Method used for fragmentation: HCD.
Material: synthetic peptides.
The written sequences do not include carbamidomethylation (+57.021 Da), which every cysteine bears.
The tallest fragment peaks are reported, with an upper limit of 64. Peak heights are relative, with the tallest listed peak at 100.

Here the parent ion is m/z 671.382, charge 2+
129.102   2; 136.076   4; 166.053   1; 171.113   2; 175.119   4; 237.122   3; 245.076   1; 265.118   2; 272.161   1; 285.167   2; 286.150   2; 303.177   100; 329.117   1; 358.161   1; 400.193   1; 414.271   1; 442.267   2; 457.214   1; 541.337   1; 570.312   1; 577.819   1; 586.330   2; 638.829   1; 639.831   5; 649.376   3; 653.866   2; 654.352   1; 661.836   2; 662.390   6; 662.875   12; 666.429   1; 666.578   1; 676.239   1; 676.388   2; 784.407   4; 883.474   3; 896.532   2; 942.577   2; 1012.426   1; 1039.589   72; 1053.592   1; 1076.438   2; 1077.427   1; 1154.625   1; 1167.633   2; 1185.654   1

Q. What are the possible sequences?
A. VATGLVLNRDQR
P(correct): 0.99

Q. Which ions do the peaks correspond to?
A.
- b2, 171.113
- y1, 175.119
- b3, 272.161
- y2-H2O, 285.167
- y2-NH3, 286.150
- y2, 303.177
- y3-H2O, 400.193
- a5, 414.271
- b5, 442.267
- b6, 541.337
- y10-NH3²⁺, 577.819
- y10²⁺, 586.330
- p-NH3²⁺, 662.875
- y6-NH3, 784.407
- y7-NH3, 883.474
- b10, 1039.589
- y10-NH3, 1154.625

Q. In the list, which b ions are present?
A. b2, b3, b5, b6 and b10.

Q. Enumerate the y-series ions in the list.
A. y1, y2 and y10.

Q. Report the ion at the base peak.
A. The signal at m/z 303.177 is annotated y2: the last 2 residues (QR), charge 1+.

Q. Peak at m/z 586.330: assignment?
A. The peak at m/z 586.330 is y10²⁺: the last 10 residues (TGLVLNRDQR), charge 2+.